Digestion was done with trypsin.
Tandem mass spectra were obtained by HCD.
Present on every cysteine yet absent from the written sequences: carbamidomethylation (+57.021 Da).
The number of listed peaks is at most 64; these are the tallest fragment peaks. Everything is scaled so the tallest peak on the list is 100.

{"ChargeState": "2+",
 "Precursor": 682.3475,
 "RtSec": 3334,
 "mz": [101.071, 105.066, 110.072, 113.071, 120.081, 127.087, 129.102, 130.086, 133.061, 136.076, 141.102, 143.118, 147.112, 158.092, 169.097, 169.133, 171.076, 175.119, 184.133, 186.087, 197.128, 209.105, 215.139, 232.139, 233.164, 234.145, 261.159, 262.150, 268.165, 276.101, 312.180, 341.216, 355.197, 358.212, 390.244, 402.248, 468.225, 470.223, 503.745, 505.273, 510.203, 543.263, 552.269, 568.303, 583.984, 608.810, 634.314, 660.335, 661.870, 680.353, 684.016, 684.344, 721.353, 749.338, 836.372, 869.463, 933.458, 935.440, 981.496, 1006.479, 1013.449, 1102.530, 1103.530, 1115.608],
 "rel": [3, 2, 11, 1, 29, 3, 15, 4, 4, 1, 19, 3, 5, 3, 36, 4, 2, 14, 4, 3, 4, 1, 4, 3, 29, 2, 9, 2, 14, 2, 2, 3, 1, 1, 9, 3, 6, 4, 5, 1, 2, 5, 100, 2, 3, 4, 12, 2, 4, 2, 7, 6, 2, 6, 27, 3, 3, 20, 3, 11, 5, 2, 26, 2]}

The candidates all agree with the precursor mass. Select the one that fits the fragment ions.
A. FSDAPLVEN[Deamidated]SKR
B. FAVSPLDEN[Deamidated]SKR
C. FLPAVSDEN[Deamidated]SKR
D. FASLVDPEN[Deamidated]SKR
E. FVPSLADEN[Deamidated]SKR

Final answer: C, FLPAVSDEN[Deamidated]SKR. b and y ions matched to peaks: 5 for A, 6 for B, 15 for C, 5 for D and 7 for E.

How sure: high, 99%
Assigned peaks: 175.119 y1, 390.244 y3, 505.273 y4, 634.314 y5, 749.338 y6, 836.372 y7, 935.440 y8, 468.225 y8++, 1006.479 y9, 503.745 y9++, 1103.530 y10, 552.269 y10++, 608.810 y11++, 261.159 b2, 358.212 b3, 158.092 y1-NH3, 543.263 y10-H2O++, 233.164 a2, 141.102 int(PA-CO), 169.097 int(PA), 268.165 int(PAV), 355.197 int(PAVS), 470.223 int(PAVSD), 120.081 imm F